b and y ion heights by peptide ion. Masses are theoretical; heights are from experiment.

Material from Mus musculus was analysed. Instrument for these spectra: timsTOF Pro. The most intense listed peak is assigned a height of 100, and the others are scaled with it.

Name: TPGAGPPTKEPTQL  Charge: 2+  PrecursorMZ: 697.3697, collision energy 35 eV
1067.573 66 <y10>
1033.531 53 <b11>
1010.552 53 <y9>
936.479 90 <b10>
913.499 42 <y8>
816.446 54 <y7>
807.436 28 <b9>
715.398 63 <y6>
679.341 71 <b8>
587.304 10 <y5>
481.241 28 <b6>
458.261 82 <y4>
384.188 73 <b5>
361.208 100 <y3>
327.166 38 <b4>

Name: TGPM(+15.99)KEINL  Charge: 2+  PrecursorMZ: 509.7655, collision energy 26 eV
917.476 11 <y8>
887.429 100 <b8>
860.455 43 <y7>
773.386 83 <b7>
763.402 53 <y6>
660.302 98 <b6>
616.366 22 <y5>
531.260 59 <b5>
488.271 8 <y4>
403.165 45 <b4>

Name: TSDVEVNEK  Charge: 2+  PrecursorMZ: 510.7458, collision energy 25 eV
919.437 62 <y8>
874.379 25 <b8>
832.405 91 <y7>
745.336 69 <b7>
717.378 65 <y6>
631.293 66 <b6>
618.309 100 <y5>
532.225 62 <b5>
489.267 78 <y4>
403.182 96 <b4>
390.198 59 <y3>
304.114 85 <b3>

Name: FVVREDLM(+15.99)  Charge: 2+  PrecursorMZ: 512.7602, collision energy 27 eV
877.445 46 <y7>
859.467 68 <b7>
778.376 68 <y6>
746.383 100 <b6>
679.308 82 <y5>
631.356 42 <b5>
523.207 49 <y4>
346.213 74 <b3>

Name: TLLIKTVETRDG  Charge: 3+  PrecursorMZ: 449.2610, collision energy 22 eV
905.469 18 <y8>
777.374 53 <y7>
676.326 73 <y6>
622.864 42 <y11++>
577.258 42 <y5>
566.322 100 <y10++>
509.780 73 <y9++>
453.238 78 <y8++>
449.784 10 <b8++>
448.215 34 <y4>
328.223 57 <b3>

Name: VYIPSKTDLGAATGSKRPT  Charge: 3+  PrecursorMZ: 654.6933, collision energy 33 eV
1074.583 9 <b10>
1058.595 19 <y11>
1017.562 20 <b9>
945.511 22 <y10>
932.002 61 <y18++>
904.477 21 <b8>
888.490 36 <y9>
873.481 28 <b17++>
850.471 35 <y17++>
817.453 23 <y8>
795.430 30 <b16++>
793.928 100 <y16++>
746.416 55 <y7>
745.402 52 <y15++>
701.886 29 <y14++>
645.368 34 <y6>
637.839 34 <y13++>
608.832 38 <b12++>
588.346 27 <y5>
587.315 20 <y12++>
573.314 32 <b11++>
537.795 20 <b10++>
529.801 33 <y11++>
501.314 26 <y4>
473.276 50 <b4>
473.259 44 <y10++>
444.749 13 <y9++>
409.230 40 <y8++>
376.223 63 <b3>
373.711 27 <y7++>
373.219 27 <y3>
323.188 30 <y6++>